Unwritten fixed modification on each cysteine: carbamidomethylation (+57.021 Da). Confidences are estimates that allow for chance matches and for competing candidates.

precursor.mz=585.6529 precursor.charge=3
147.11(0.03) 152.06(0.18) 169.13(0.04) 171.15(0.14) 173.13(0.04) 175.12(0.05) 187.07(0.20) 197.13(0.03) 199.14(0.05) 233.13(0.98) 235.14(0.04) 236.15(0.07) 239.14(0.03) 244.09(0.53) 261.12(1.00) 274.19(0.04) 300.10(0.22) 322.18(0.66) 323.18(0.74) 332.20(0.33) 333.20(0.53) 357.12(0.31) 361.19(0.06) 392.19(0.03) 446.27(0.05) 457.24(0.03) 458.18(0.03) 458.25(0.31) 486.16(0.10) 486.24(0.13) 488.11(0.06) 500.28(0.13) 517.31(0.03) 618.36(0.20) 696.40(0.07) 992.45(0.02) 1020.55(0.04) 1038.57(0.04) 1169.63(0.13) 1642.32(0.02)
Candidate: VVAGGAYVYGTVTAATVR
Certainty: probable, 90%
Theoretical neutral mass: 1753.9363 Da | Matched intensity: 9% | Source protein: Large ribosomal subunit protein eL43 (rpl-37A, Q9U2A8) | Position in protein: 63-80 | Species: Caenorhabditis elegans | Measured neutral mass: 1753.937 Da | Residues the ladder does not order: A3-V12, A15-T16
Peak annotations: a2 at 171.15 | y1 at 175.12 | b2 at 199.14 | y2 at 274.19 | y4 at 446.27 | y5-NH3 at 500.28 | y5 at 517.31 | y6 at 618.36 | y10-H2O at 1020.55

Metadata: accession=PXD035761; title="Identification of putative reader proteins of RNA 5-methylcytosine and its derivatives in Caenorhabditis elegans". Organism: Caenorhabditis elegans. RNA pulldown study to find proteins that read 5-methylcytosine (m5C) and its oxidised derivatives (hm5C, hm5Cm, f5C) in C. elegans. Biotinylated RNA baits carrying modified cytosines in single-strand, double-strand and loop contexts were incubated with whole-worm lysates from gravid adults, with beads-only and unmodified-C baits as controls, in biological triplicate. Sample details: material: whole worm lysate, RNA bait pulldown; time: gravid adult; medium: NGM plates with E. coli HB101. Digestion enzyme: trypsin. The instrument used was Q Exactive. Fragment m/z values are singly charged equivalents where a charge could be assigned, and as recorded otherwise.